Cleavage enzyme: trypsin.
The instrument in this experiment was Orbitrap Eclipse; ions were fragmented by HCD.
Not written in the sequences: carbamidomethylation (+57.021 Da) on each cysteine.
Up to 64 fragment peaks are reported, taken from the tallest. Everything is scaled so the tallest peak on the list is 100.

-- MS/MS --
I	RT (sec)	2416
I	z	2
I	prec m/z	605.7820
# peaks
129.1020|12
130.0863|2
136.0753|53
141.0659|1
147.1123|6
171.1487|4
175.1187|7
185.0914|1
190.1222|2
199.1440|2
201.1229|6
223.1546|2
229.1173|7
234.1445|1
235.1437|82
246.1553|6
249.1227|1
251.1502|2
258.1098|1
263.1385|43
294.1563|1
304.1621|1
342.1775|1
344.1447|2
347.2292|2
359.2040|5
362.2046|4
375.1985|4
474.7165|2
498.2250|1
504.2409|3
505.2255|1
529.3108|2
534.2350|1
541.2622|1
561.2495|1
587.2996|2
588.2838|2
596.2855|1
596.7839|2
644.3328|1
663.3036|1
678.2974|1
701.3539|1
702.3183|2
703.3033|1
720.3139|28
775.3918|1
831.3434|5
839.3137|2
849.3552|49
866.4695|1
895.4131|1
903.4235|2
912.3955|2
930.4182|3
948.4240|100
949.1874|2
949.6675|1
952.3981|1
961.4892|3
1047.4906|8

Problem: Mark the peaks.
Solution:
175.1187 → y1 +R
246.1553 → y2 +A
375.1985 → y3 +E
504.2409 → y4 +E
720.3139 → y6 +DT
849.3552 → y7 +E
948.4240 → y8 +V
474.7165 → y8^2
1047.4906 → y9 +V
263.1385 → b2 +YV
362.2046 → b3 +V
831.3434 → y7-H2O
930.4182 → y8-H2O
235.1437 → a2
171.1487 → internal VV-CO
199.1440 → internal VV
201.1229 → internal VE-CO
229.1173 → internal VE
344.1447 → internal VED
136.0753 → Imm-Y

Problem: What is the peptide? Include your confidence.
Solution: YVVEDTEEAR (0.99)

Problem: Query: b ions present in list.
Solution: b2 and b3.

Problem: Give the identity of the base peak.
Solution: m/z 948.4240 is labelled y8, which refers to the last 8 residues (VEDTEEAR), charge 1+.

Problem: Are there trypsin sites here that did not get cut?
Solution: There are none.